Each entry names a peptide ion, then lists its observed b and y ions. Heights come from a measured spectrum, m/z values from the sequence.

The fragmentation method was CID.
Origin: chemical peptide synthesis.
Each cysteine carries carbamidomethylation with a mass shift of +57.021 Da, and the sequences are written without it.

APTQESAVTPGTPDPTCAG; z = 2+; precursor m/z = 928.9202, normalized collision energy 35
527.246(0.010) = b(5)|685.315(0.020) = b(7)|717.287(0.100) = y(7)|784.384(0.600) = b(8)|818.335(0.020) = y(8)|875.356(0.020) = y(9)|
885.431(0.770) = b(9)|972.409(1.000) = y(10)|1073.457(0.770) = y(11)|1140.553(0.090) = b(12)|1172.525(0.020) = y(12)|1352.633(0.010) = b(14)

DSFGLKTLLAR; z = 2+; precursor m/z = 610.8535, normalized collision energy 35
175.119(0.020) = y(1)|203.066(0.010) = b(2)|246.156(0.040) = y(2)|350.135(0.020) = b(3)|351.237(0.030) = y(6)²⁺|359.240(0.090) = y(3)|
407.156(0.200) = b(4)|407.779(0.050) = y(7)²⁺|436.290(0.210) = y(8)²⁺|472.324(0.180) = y(4)|509.824(0.550) = y(9)²⁺|520.240(0.090) = b(5)|
553.340(1.000) = y(10)²⁺|573.372(0.770) = y(5)|648.335(0.010) = b(6)|701.467(0.760) = y(6)|749.383(0.050) = b(7)|814.551(0.170) = y(7)|
862.467(0.030) = b(8)|871.572(0.360) = y(8)|975.551(0.030) = b(9)|1018.641(0.040) = y(9)|1046.588(0.040) = b(10)

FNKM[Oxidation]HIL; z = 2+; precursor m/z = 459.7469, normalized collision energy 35
245.186(0.120) = y(2)|262.119(0.110) = b(2)|329.191(0.040) = y(5)²⁺|337.658(0.060) = b(5)²⁺|382.245(0.030) = y(3)|386.213(0.140) = y(6)²⁺|
390.214(0.020) = b(3)|394.200(1.000) = b(6)²⁺|529.280(0.060) = y(4)|537.249(0.020) = b(4)|657.375(0.180) = y(5)|674.308(0.180) = b(5)|
771.418(0.030) = y(6)|787.392(0.010) = b(6)

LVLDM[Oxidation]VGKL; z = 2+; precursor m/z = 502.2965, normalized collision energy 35
213.160(0.320) = b(2)|260.197(0.050) = y(2)|317.218(0.090) = y(3)|326.244(0.050) = b(3)|396.220(0.140) = y(7)²⁺|416.287(0.050) = y(4)|
436.749(0.390) = b(8)²⁺|441.271(0.040) = b(4)|445.754(0.090) = y(8)²⁺|563.322(0.050) = y(5)|588.306(0.070) = b(5)|678.349(0.150) = y(6)|
687.375(0.170) = b(6)|744.396(0.160) = b(7)|791.433(1.000) = y(7)|872.491(0.220) = b(8)|890.502(0.040) = y(8)

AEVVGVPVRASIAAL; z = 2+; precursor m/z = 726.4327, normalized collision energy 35
274.176(0.020) = y(3)|300.155(0.050) = b(3)|387.260(0.010) = y(4)|399.224(0.040) = b(4)|456.245(0.090) = b(5)|527.324(0.080) = y(11)²⁺|
533.306(0.020) = b(11)²⁺|545.329(0.010) = y(6)|555.314(0.360) = b(6)|576.859(0.030) = y(12)²⁺|589.848(0.060) = b(12)²⁺|625.367(0.230) = b(13)²⁺|
626.393(0.150) = y(13)²⁺|652.366(0.190) = b(7)|660.885(0.650) = b(14)²⁺|701.430(0.040) = y(7)|751.435(0.020) = b(8)|897.552(1.000) = y(9)|
907.536(0.030) = b(9)|978.573(0.030) = b(10)|996.620(0.060) = y(10)|1053.641(0.190) = y(11)|1065.605(0.050) = b(11)|1152.710(0.040) = y(12)|
1178.689(0.140) = b(12)|1249.726(0.050) = b(13)

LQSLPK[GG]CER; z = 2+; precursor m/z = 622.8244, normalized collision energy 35
242.150(0.160) = b(2)|304.162(0.020) = y(2)|329.182(0.130) = b(3)|353.669(0.010) = y(4)²⁺|402.195(0.120) = y(5)²⁺|442.266(0.090) = b(4)|
458.737(0.030) = y(6)²⁺|464.192(0.070) = y(3)|471.247(0.020) = b(7)²⁺|502.253(0.140) = y(7)²⁺|535.769(0.040) = b(8)²⁺|539.319(0.030) = b(5)|
566.282(0.100) = y(8)²⁺|706.330(0.030) = y(4)|781.457(0.030) = b(6)|803.383(1.000) = y(5)|916.467(0.130) = y(6)|941.487(0.020) = b(7)|
1003.499(0.590) = y(7)|1070.530(0.040) = b(8)

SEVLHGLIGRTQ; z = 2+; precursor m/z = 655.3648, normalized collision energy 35
217.082(0.090) = b(2)|248.124(0.020) = y(2)|316.150(0.140) = b(3)|404.225(0.050) = y(3)|429.234(0.040) = b(4)|441.251(0.430) = y(8)²⁺|
461.247(0.360) = y(4)|497.793(0.150) = y(9)²⁺|531.806(0.120) = b(10)²⁺|547.327(0.210) = y(10)²⁺|566.293(0.330) = b(5)|574.331(0.340) = y(5)|
582.330(0.240) = b(11)²⁺|611.849(0.030) = y(11)²⁺|623.315(0.130) = b(6)|687.415(0.150) = y(6)|736.399(0.200) = b(7)|744.436(1.000) = y(7)|
849.483(0.250) = b(8)|881.495(0.480) = y(8)|906.504(0.050) = b(9)|994.579(0.090) = y(9)|1062.605(0.050) = b(10)|1093.648(0.020) = y(10)|
1163.653(0.070) = b(11)

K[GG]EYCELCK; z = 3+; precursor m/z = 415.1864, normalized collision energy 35
147.113(0.070) = y(1)|186.598(0.020) = b(2)²⁺|210.617(0.050) = y(3)²⁺|268.129(0.050) = b(3)²⁺|275.139(0.040) = y(4)²⁺|307.143(0.200) = y(2)|
348.145(0.670) = b(4)²⁺|355.154(0.220) = y(5)²⁺|372.188(0.390) = b(2)|420.228(0.400) = y(3)|436.686(0.400) = y(6)²⁺|469.208(0.180) = b(6)²⁺|
501.207(0.030) = y(7)²⁺|535.251(0.280) = b(3)|549.270(1.000) = y(4)|695.282(0.120) = b(4)|709.301(0.120) = y(5)|824.324(0.040) = b(5)|
872.364(0.020) = y(6)

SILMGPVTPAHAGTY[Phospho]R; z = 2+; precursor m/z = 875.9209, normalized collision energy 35
314.207(0.110) = b(3)|418.149(0.040) = y(2)|445.248(0.020) = b(4)|476.705(0.060) = y(8)²⁺|502.269(0.060) = b(5)|519.196(0.040) = y(3)|
527.229(0.120) = y(9)²⁺|552.797(0.020) = b(11)²⁺|576.218(0.220) = y(4)|576.763(0.110) = y(10)²⁺|599.322(0.040) = b(6)|616.826(0.100) = b(13)²⁺|
625.290(0.470) = y(11)²⁺|647.255(0.230) = y(5)|653.801(0.400) = y(12)²⁺|667.350(0.070) = b(14)²⁺|698.391(0.090) = b(7)|719.321(0.660) = y(13)²⁺|
775.863(0.680) = y(14)²⁺|784.314(0.230) = y(6)|788.865(0.040) = b(15)²⁺|799.438(0.150) = b(8)|832.405(0.060) = y(15)²⁺|855.351(0.230) = y(7)|
896.491(0.030) = b(9)|952.404(1.000) = y(8)|967.528(0.030) = b(10)|1053.451(0.460) = y(9)|1104.587(0.140) = b(11)|1152.520(0.070) = y(10)|
1175.624(0.130) = b(12)|1232.646(0.060) = b(13)|1249.573(0.380) = y(11)|1306.594(0.320) = y(12)|1333.693(0.030) = b(14)|1437.635(0.070) = y(13)|
1550.719(0.010) = y(14)|1576.723(0.030) = b(15)

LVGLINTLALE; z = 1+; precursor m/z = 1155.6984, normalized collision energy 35
383.265(0.010) = b(4)|496.349(0.080) = b(5)|610.392(0.050) = b(6)|660.356(0.090) = y(6)|711.440(0.210) = b(7)|773.440(0.180) = y(7)|
824.524(0.390) = b(8)|886.524(0.040) = y(8)|895.561(1.000) = b(9)|943.546(0.240) = y(9)|1008.645(0.890) = b(10)

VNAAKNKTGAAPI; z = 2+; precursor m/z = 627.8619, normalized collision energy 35
214.119(0.070) = b(2)|229.155(0.460) = y(2)|285.156(0.110) = b(3)|300.192(0.060) = y(3)|329.200(0.030) = y(7)²⁺|356.193(0.070) = b(4)|
363.716(0.010) = b(7)²⁺|428.250(0.020) = y(5)|450.269(0.010) = y(9)²⁺|484.288(0.050) = b(5)|485.788(0.050) = y(10)²⁺|513.788(0.090) = b(11)²⁺|
521.306(0.220) = y(11)²⁺|529.298(0.060) = y(6)|562.315(0.090) = b(12)²⁺|578.328(0.160) = y(12)²⁺|598.331(0.090) = b(6)|657.393(0.070) = y(7)|
726.426(0.050) = b(7)|771.436(0.290) = y(8)|827.473(0.060) = b(8)|884.495(0.030) = b(9)|899.531(0.140) = y(9)|955.532(0.170) = b(10)|
970.568(0.080) = y(10)|1026.569(1.000) = b(11)|1041.605(0.040) = y(11)

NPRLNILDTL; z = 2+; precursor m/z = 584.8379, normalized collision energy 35
212.103(0.010) = b(2)|233.150(0.130) = y(2)|348.177(0.090) = y(3)|354.711(0.020) = b(6)²⁺|368.204(0.020) = b(3)|411.253(0.040) = b(7)²⁺|
461.261(0.130) = y(4)|468.767(0.120) = b(8)²⁺|481.288(0.050) = b(4)|519.291(1.000) = b(9)²⁺|527.816(0.070) = y(9)²⁺|574.345(0.050) = y(5)|
595.331(0.080) = b(5)|688.388(0.030) = y(6)|708.415(0.390) = b(6)|801.472(0.010) = y(7)|821.499(0.460) = b(7)|936.526(0.290) = b(8)|
1037.574(0.050) = b(9)

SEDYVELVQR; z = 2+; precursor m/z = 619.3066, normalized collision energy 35
175.119(0.020) = y(1)|217.082(0.100) = b(2)|303.178(0.290) = y(2)|332.109(0.220) = b(3)|402.246(0.380) = y(3)|495.172(0.210) = b(4)|
511.269(0.030) = y(8)²⁺|515.330(0.380) = y(4)|594.241(0.360) = b(5)|644.373(1.000) = y(5)|723.283(0.170) = b(6)|743.441(0.580) = y(6)|
836.367(0.210) = b(7)|906.504(0.200) = y(7)|935.436(0.240) = b(8)|1021.531(0.410) = y(8)|1063.494(0.110) = b(9)

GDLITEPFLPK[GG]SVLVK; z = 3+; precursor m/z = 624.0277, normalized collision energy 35
286.140(0.160) = b(3)|399.224(0.140) = b(4)|442.782(0.280) = y(7)²⁺|499.324(0.120) = y(8)²⁺|500.271(0.060) = b(5)|685.906(0.090) = y(11)²⁺|
736.430(1.000) = y(12)²⁺|792.972(0.370) = y(13)²⁺|812.951(0.030) = b(14)²⁺|849.514(0.110) = y(14)²⁺|873.435(0.020) = b(8)|884.556(0.100) = y(7)|
986.519(0.050) = b(9)|997.640(0.020) = y(8)